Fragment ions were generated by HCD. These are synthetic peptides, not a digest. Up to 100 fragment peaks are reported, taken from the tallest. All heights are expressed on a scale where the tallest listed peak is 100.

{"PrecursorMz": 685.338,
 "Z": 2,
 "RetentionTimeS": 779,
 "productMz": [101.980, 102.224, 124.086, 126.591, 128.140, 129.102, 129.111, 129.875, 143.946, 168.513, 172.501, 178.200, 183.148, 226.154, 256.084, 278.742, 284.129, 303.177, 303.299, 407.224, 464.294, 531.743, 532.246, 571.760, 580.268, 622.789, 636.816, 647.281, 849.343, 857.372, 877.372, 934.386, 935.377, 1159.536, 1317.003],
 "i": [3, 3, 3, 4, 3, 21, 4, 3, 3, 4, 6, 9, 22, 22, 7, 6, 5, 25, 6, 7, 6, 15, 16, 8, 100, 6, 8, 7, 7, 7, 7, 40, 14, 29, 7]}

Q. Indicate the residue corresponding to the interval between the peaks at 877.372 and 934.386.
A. A gap of 57.014 fits glycine (G), residue mass 57.021.

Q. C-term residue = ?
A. Arginine (R)

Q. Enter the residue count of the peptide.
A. Residue count: 12.

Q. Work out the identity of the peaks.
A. [(303.177, "y2"), (532.246, "y4"), (647.281, "y5"), (877.372, "y7"), (934.386, "y8"), (531.743, "y9^2+"), (1159.536, "y10"), (580.268, "y10^2+"), (636.816, "y11^2+"), (571.760, "y10-NH3^2+"), (183.148, "a2"), (226.154, "internal PK")]

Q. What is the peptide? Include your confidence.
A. PLPKGTEDNDQR
Chance of being right: 0.99